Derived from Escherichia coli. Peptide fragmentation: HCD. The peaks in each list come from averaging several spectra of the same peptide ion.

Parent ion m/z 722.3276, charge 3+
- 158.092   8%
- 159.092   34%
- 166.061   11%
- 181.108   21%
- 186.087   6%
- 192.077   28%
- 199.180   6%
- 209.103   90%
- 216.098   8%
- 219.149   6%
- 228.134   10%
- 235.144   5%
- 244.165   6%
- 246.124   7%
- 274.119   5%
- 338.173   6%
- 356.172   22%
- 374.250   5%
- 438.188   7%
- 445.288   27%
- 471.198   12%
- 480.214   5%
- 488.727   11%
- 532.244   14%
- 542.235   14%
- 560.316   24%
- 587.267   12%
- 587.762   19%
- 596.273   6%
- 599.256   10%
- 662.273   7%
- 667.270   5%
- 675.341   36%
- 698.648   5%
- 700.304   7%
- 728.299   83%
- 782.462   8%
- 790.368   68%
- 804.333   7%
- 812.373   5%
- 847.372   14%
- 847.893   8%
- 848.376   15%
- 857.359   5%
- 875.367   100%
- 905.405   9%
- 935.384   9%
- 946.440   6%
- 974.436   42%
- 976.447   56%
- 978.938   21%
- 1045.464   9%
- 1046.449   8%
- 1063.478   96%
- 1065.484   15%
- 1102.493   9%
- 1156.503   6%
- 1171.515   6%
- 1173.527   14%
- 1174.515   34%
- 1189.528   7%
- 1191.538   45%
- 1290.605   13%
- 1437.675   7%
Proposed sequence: AHFDAGEFVQSWDDDAARK
Match confidence: 99%
Alternatives: none in contention
PTMs: none
Molecular formula: C95H133N27O32
Matched intensity: 88%
Cleavages seen: 16 of 18
Species: Escherichia coli
Peak labels:
immonium W 159.09
a2 181.11
b2 209.10
int. QS 216.10
int. VQ 228.13
int. SW-CO 246.12
int. SW 274.12
y6^2 338.17
b3 356.17
y3 374.25
b8^2 438.19
y4 445.29
b4 471.20
y8-NH3^2 480.21
y8^2 488.73
y9^2 532.24
b5 542.24
y5 560.32
y10-H2O^2 587.27
y10-NH3^2 587.76
y10^2 596.27
b6 599.26
y6 675.34
y18^3 698.65
a7 700.30
b7 728.30
y7 790.37
y14^2 812.37
a8 847.37
y15^2 847.89
b8-H2O 857.36
b8 875.37
y16^2 905.41
a9 946.44
b9 974.44
y8 976.45
y17^2 978.94
y9-H2O 1045.46
y9-NH3 1046.45
y9 1063.48
b10 1102.49
b11-H2O 1171.52
y10-H2O 1173.53
y10-NH3 1174.52
b11 1189.53
y10 1191.54
y11 1290.61
y12 1437.68